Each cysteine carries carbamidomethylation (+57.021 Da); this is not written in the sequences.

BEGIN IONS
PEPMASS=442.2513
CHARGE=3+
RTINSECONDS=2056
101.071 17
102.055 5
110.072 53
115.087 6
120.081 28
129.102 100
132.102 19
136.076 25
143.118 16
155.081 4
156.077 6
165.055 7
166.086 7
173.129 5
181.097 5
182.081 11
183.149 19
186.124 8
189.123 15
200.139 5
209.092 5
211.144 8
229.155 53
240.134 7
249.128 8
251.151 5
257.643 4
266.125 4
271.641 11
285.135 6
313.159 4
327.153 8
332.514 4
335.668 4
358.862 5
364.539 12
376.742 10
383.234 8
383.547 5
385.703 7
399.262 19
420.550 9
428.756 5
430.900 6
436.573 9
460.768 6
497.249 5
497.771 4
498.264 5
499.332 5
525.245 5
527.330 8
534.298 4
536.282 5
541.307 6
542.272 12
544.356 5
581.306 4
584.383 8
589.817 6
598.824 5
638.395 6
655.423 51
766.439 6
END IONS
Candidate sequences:
- KEFHQAGKPIGL - firm, 99%
PTMs: none; Intensity explained: 41%; Bonds covered: 9 of 11; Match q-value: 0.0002; Protein: Glutamine amidotransferase-like class 1 domain-containing protein 3, mitochondrial (GATD3, P0DPI2); Location: 164-175; Taxon: Homo sapiens; Observed mass: 1323.732 Da
Fragment ions: 101.07 = immonium Q, 102.06 = immonium E, 110.07 = immonium H, 120.08 = immonium F, 132.10 = y1, 189.12 = y2, 240.13 = b2-H2O, 271.64 = b4²⁺, 327.15 = b5-NH3²⁺, 335.67 = b5²⁺, 399.26 = y4, 436.57 = parent-NH3³⁺, 460.77 = y9²⁺, 525.25 = b4-NH3, 534.30 = y10²⁺, 542.27 = b4, 584.38 = y6, 589.82 = y11-H2O²⁺, 598.82 = y11²⁺, 638.40 = y7-NH3, 655.42 = y7, 766.44 = y8-NH3

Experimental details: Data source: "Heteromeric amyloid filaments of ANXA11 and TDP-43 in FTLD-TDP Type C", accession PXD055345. Sample origin: Homo sapiens. Experimental condition: material: prefrontal cortex, sarkosyl-insoluble filament extract; clinical group: FTLD-TDP type C; extract: sarkosyl-insoluble, chymotrypsin digest; fraction: 4. Digestion enzyme: chymotrypsin. Setup: Q Exactive Plus, HCD.